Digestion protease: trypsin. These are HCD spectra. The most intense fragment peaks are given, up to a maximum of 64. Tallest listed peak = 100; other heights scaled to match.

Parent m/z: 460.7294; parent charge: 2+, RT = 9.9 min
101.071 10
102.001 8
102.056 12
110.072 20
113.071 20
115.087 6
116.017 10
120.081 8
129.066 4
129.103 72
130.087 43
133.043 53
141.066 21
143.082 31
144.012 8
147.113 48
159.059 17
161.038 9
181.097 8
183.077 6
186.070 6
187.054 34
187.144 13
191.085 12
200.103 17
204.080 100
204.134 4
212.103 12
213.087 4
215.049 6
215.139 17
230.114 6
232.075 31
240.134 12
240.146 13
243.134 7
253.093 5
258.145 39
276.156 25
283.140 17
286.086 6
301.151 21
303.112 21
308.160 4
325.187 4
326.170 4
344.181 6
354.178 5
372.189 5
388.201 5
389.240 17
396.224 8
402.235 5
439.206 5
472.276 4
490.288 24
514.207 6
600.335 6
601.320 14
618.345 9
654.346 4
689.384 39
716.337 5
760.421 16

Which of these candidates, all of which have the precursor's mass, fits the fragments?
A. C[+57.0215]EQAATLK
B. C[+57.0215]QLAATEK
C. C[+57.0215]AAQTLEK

(C)
Series b and y, matched ions: 2 for A, 3 for B and 9 for C.

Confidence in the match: 99%
Ion assignments:
ion	m/z
y1	147.113
y2	276.156
y3	389.240
y4	490.288
y5	618.345
y6	689.384
y7	760.421
b2	232.075
b3	303.112
y1-H2O	129.103
y1-NH3	130.087
y2-H2O	258.145
y4-H2O	472.276
y5-H2O	600.335
y5-NH3	601.320
b5-H2O	514.207
a1	133.043
a2	204.080
int(AA-CO)	115.087
int(AA)	143.082
int(TL-CO)	187.144
int(AQ)	200.103
int(QT-H2O)	212.103
int(TL)	215.139
int(QT)	230.114
int(LE)	243.134
int(AQT-H2O)	283.140
int(AQT)	301.151
int(TLE-H2O)	326.170
int(TLE)	344.181
int(AAQT)	372.189
Imm-Q	101.071
Imm-E	102.056